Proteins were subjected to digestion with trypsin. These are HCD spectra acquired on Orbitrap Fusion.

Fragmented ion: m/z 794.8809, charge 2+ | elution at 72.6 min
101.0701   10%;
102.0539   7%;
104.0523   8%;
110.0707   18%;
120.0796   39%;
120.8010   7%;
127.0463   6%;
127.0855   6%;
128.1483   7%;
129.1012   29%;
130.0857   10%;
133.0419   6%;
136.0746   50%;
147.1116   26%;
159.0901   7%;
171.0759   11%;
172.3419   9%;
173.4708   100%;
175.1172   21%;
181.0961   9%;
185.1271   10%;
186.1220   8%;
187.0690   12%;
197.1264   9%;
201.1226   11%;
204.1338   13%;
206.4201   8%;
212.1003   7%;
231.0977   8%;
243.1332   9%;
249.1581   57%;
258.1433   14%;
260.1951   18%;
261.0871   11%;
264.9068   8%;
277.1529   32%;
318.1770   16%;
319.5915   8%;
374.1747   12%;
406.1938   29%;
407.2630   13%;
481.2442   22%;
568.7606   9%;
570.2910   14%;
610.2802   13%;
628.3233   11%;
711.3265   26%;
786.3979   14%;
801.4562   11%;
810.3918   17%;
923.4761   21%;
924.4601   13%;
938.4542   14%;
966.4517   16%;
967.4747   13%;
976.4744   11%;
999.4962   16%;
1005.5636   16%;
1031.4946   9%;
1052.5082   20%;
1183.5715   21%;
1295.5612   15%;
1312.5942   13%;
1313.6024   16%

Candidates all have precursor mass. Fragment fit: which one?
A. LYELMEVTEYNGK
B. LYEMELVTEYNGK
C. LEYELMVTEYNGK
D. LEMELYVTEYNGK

The answer is B, LYEMELVTEYNGK. Matching the b and y ions to the spectrum gives 11 for A, 13 for B, 10 for C and 9 for D.

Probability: 99%
Matched peaks: {"102.0539": "immonium E", "104.0523": "immonium M", "129.1012": "y1-H2O", "130.0857": "y1-NH3", "136.0746": "immonium Y", "147.1116": "y1", "186.1220": "y2-H2O", "204.1338": "y2", "249.1581": "a2", "277.1529": "b2", "318.1770": "y3", "374.1747": "internal-MEL", "406.1938": "b3", "481.2442": "y4", "610.2802": "y5", "711.3265": "y6", "810.3918": "y7", "923.4761": "y8", "1052.5082": "y9", "1183.5715": "y10", "1295.5612": "y11-NH3", "1312.5942": "y11", "1313.6024": "y11 M+1"}